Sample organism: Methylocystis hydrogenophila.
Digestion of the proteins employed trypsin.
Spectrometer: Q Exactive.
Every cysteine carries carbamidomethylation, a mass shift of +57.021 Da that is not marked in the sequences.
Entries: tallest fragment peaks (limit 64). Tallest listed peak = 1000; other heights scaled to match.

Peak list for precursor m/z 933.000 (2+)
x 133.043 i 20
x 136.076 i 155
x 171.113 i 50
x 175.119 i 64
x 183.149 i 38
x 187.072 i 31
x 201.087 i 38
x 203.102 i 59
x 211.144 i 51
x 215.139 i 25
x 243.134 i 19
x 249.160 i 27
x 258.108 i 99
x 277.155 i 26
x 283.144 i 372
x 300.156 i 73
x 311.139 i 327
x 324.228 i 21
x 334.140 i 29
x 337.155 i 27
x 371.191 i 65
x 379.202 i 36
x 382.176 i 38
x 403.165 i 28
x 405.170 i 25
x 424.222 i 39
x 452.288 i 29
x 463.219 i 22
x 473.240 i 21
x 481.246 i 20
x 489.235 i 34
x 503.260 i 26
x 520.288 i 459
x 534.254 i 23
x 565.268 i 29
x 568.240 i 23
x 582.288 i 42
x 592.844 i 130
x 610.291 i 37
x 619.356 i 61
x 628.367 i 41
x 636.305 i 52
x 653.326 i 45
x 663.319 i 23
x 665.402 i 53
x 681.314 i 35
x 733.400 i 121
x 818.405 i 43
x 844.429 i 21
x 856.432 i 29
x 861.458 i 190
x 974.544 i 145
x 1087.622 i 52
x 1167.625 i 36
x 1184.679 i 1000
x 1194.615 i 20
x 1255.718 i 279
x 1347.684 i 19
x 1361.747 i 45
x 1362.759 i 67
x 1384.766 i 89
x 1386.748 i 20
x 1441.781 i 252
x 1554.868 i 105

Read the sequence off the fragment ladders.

A precursor at m/z 933.000 with charge 2+ means a neutral mass of 1863.985 Da.

y ions in order from the C-terminus, measured from water plus a proton (19.018):
y1 175.119: +156.101 = R
y? 520.288: +345.169 = a gap of unknown composition
y? 619.356: +99.068 = V
y? 733.400: +114.044 = N
y? 861.458: +128.058 = Q
y? 974.544: +113.086 = L/I
y? 1087.622: +113.078 = L/I
y? 1184.679: +97.057 = P
y? 1255.718: +71.039 = A
y? 1384.766: +129.048 = E
y? 1441.781: +57.015 = G
y? 1554.868: +113.087 = L/I
MH+ minus the last y ion: 310.12 = a gap, perhaps F + Y

Stepping through the b ions from the N-terminus, beginning from a proton (1.007):
b2 311.139: +310.132 = a gap, perhaps F + Y
b3 424.222: +113.083 = L/I
b4 481.246: +57.024 = G
b5 610.291: +129.045 = E

These singly charged ions give only part of the sequence: [310.132 Da]LGEAPLLQNV[345.169 Da]R. I and L are not distinguished.

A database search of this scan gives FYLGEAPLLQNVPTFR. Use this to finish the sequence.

FY accounts for the 310.132 gap (calc. 310.132).
PTF accounts for the 345.169 gap (calc. 345.169).
The peptide's calculated mass is 1863.988 Da.

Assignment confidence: 0.99
Peak annotations: 136.076: immonium Y | 171.113: internal LG | 175.119: y1 | 183.149: internal PL-CO | 187.072: internal GE | 201.087: internal EA | 211.144: internal PL | 249.160: internal YL-CO | 258.108: internal GEA | 277.155: internal YL | 283.144: a2 | 300.156: internal LGE | 311.139: b2 | 324.228: internal PLL | 371.191: internal LGEA | 424.222: b3 | 452.288: internal PLLQ | 463.219: internal YLGE | 481.246: b4 | 503.260: y4-NH3 | 520.288: y4 | 592.844: y10^2 | 610.291: b5 | 619.356: y5 | 628.367: y11^2 | 663.319: b6-H2O | 665.402: internal PLLQNV | 733.400: y6 | 844.429: y7-NH3 | 861.458: y7 | 974.544: y8 | 1087.622: y9 | 1184.679: y10 | 1255.718: y11 | 1384.766: y12 | 1441.781: y13 | 1554.868: y14